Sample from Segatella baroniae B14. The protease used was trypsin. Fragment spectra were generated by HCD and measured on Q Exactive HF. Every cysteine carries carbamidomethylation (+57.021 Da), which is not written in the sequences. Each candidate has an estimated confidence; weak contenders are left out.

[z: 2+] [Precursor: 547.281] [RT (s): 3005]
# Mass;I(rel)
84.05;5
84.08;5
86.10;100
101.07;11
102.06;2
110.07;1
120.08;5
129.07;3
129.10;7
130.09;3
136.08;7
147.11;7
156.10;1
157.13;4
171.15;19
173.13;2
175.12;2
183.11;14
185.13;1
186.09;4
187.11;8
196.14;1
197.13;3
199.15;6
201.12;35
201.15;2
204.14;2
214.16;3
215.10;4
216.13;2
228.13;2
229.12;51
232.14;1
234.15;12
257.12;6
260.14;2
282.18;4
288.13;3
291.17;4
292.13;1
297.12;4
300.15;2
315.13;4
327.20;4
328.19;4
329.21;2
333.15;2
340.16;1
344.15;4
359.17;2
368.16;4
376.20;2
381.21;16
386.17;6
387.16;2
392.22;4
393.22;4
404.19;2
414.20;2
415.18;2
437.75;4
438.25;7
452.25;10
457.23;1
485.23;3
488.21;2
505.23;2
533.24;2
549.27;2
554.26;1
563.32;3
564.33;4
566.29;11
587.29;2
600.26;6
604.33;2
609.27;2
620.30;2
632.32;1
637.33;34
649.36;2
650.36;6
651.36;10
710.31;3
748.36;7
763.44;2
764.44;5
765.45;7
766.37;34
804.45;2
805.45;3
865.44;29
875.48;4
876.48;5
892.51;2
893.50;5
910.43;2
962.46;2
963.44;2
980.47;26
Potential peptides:
#1 IDVEANAFSK (confident)
Mods: none
Theoretical neutral mass: 1092.5451 Da
Explained intensity: 67%
From protein: Large ribosomal subunit protein uL15 (rplO, D8E042)
Residues: 123-132
Ions assigned: 84.05 (imm(E-18)), 84.08 (imm(K-17)), 86.10 (imm(L/I)), 102.06 (imm(E)), 120.08 (imm(F)), 129.10 (y1-18), 130.09 (y1-17), 147.11 (y1), 186.09 (internal-AN), 187.11 (internal-DV-28), 201.12 (a2), 215.10 (internal-DV), 216.13 (y2-18), 229.12 (b2), 234.15 (y2), 257.12 (internal-ANA), 297.12 (internal-EAN-18), 300.15 (internal-VEA), 315.13 (internal-EAN), 333.15 (internal-NAF), 344.15 (internal-DVE), 381.21 (y3), 386.17 (internal-EANA), 404.19 (internal-ANAF), 414.20 (internal-VEAN), 415.18 (internal-DVEA), 452.25 (y4), 457.23 (b4), 549.27 (y5-17), 566.29 (y5), 620.30 (y6-17), 637.33 (y6), 748.36 (y7-18), 766.37 (y7), 865.44 (y8), 962.46 (y9-18), 963.44 (y9-17), 980.47 (y9)